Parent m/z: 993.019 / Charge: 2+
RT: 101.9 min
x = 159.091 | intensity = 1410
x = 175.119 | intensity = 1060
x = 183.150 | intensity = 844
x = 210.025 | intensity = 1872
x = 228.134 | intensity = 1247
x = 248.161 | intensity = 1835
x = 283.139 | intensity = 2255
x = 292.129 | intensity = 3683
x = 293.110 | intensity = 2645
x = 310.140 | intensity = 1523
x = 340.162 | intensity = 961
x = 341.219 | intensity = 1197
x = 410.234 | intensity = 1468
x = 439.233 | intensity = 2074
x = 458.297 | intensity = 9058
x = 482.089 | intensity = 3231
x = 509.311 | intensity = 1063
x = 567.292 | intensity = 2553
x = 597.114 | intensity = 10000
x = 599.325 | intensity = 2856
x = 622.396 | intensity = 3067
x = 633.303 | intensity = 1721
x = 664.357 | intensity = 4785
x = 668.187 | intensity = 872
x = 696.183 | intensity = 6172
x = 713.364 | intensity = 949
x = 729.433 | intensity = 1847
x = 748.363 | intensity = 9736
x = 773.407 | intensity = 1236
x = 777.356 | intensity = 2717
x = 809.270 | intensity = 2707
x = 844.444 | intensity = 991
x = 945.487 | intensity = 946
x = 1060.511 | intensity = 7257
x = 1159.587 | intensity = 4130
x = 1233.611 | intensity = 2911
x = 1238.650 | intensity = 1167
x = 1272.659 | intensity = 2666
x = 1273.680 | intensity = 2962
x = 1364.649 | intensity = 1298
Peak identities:
ion	m/z
y2+	310.14
y7+	748.36
b4+	341.22
b7+	622.40
y2-H2O+	292.13
y2-NH3+	293.11
imm. W	159.09
Candidates, best first:
1. VLAGPIAPWFGQPGQGVQY	60%
Neutral mass: 1984.023 Da

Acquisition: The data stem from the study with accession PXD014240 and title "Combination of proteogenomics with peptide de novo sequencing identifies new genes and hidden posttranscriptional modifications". The specimen is from Sordaria macrospora. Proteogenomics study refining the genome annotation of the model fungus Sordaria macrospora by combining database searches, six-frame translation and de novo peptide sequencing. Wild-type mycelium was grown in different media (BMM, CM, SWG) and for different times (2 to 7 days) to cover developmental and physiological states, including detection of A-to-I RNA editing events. Experimental condition: strain: R19027 (wild type); genotype: wild type; genome: PRJNA391581; material: mycelium; time: 7 days; medium: BMM liquid medium; method: trypsin digestion, pH 8. The proteins underwent trypsin digestion.